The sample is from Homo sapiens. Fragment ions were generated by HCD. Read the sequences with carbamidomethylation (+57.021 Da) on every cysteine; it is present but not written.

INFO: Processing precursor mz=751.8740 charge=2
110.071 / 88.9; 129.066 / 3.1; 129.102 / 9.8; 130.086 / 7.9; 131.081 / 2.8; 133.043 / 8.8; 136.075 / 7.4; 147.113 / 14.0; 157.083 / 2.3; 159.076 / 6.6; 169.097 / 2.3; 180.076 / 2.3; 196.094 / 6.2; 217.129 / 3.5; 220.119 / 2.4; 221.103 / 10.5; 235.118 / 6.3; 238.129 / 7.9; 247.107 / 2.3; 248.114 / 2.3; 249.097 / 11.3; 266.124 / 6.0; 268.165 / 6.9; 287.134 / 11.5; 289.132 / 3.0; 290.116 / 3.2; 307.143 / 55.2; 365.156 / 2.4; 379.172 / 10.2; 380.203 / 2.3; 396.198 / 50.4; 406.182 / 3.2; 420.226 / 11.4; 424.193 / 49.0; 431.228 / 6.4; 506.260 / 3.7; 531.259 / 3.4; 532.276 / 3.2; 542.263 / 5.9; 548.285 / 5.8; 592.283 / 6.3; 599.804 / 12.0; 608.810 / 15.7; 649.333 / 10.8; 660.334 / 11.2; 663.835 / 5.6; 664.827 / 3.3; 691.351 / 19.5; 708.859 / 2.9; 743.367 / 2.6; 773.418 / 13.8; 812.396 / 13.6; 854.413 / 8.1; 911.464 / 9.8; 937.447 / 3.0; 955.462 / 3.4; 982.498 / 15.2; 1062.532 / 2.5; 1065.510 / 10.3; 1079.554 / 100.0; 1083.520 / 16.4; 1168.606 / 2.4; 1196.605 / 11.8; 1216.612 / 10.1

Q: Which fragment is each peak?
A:
147.113 y1 +K
307.143 y2 +C
420.226 y3 +I
548.285 y4 +Q
649.333 y5 +T
812.396 y6 +Y
911.464 y7 +V
982.498 y8 +A
1079.554 y9 +P
1216.612 y10 +H
608.810 y10 2+
159.076 b2 +SA
287.134 b3 +Q
424.193 b4 +H
592.283 b6 +PA
691.351 b7 +V
854.413 b8 +Y
955.462 b9 +T
1083.520 b10 +Q
542.263 b10 2+
1196.605 b11 +I
129.102 y1-H2O
130.086 y1-NH3
289.132 y2-H2O
290.116 y2-NH3
531.259 y4-NH3
1062.532 y9-NH3
599.804 y10-H2O 2+
663.835 y11-H2O 2+
406.182 b4-H2O
937.447 b9-H2O
1065.510 b10-H2O
131.081 a2
396.198 a4
1168.606 a11
743.367 precursor-NH3 2+
169.097 internal-PA
235.118 internal-HP
238.129 internal-QH-CO
266.124 internal-QH
268.165 internal-PAV
431.228 internal-PAVY
506.260 internal-YTQI
532.276 internal-PAVYT
660.334 internal-PAVYTQ
110.071 immonium H
133.043 immonium C(cam)
136.075 immonium Y

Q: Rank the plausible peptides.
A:
  SAQHPAVYTQICK (prob. 99%)

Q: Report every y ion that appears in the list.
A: y1, y2, y3, y4, y5, y6, y7, y8, y9 and y10.

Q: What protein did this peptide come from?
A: Kallikrein-10 (KLK10, O43240), residues 252 to 264.